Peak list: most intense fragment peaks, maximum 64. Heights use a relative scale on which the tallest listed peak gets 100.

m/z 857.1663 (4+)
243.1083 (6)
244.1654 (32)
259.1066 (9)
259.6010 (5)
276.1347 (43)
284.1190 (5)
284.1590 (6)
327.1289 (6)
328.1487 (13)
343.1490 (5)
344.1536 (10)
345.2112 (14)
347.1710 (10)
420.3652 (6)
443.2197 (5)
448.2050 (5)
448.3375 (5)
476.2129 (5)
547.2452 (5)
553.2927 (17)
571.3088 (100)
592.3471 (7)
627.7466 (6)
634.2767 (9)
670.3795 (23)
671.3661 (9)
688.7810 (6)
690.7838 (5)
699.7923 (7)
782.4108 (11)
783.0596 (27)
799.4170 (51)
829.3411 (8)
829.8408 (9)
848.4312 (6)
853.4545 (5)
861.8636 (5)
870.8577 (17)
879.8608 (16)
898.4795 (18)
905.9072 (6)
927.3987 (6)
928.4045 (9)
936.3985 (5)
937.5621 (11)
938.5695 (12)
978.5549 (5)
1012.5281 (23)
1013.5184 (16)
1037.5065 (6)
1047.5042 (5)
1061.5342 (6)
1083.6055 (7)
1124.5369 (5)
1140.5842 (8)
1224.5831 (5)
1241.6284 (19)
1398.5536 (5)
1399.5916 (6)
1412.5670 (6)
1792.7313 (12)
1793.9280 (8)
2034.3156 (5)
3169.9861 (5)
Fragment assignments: 244.17: y2, 345.21: y3, 571.31: y5, 670.38: y6, 799.42: y7, 898.48: y8, 1012.53: y9, 1140.58: y10, 1241.63: y11, 276.13: b2, 347.17: b3, 476.21: b4, 547.25: b5, 634.28: b6, 699.79: b13++, 829.34: b15++, 879.86: b16++, 936.40: b17++, 553.29: y5-H2O, 259.11: b2-NH3, 690.78: b13-H2O++, 870.86: b16-H2O++, 927.40: b17-H2O++, 243.11: internal QN, 328.15: internal PET, 344.15: internal TQN, 443.22: internal VTQN, 829.84: b15++ M+1
Proposed peptide: FQAEASEKDSSSMMQTLLTVTQNVEVPETPK
Confidence: firm, 99%
Runners-up: nothing close
Mods: none
Chemical formula: C145H237N37O54S2
Monoisotopic mass: 3424.6378 Da
Error: -0.5 ppm
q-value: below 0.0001
Source protein: Melanoma-associated antigen D2 (MAGED2, Q9UNF1)
Taxon: Homo sapiens

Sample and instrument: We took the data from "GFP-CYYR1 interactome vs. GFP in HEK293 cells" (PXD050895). The sample was taken from Homo sapiens. Conditions of this sample: strain: HEK293; material: cell lysate; extract: GFP-Trap affinity pull-down. Digestion was done with trypsin. Note that the data were acquired on Q Exactive HF-X with HCD fragmentation.